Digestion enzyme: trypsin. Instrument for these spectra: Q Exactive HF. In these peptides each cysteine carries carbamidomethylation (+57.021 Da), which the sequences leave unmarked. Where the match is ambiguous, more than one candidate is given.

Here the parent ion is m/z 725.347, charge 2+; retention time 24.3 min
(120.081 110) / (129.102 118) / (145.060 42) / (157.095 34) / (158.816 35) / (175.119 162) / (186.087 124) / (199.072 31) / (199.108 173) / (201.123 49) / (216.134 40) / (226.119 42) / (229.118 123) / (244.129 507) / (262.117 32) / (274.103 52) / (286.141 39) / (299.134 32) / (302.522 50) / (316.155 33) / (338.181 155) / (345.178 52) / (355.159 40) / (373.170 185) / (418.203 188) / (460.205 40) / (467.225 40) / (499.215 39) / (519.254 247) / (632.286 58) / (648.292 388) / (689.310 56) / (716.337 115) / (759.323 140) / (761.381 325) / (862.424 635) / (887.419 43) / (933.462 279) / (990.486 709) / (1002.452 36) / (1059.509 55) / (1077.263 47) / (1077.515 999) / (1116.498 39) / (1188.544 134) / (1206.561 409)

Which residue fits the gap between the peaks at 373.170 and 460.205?
The peaks are 87.035 apart, matching serine (S) with residue mass 87.032.

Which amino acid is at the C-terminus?
Arginine (R).

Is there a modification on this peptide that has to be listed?
No, none to report.

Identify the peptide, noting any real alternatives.
SGIDSGATLETGGER (0.99)

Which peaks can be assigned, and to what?
175.12 (y(1)); 418.20 (y(4)); 519.25 (y(5)); 648.29 (y(6)); 761.38 (y(7)); 862.42 (y(8)); 933.46 (y(9)); 990.49 (y(10)); 1077.52 (y(11)); 145.06 (b(2)); 373.17 (b(4)); 460.21 (b(5)); 689.31 (b(8)); 1059.51 (y(11)-H2O); 355.16 (b(4)-H2O); 499.22 (b(6)-H2O); 345.18 (a(4)); 716.34 (p-H2O²⁺); 201.12 (int ID-CO); 229.12 (int ID); 286.14 (int GID)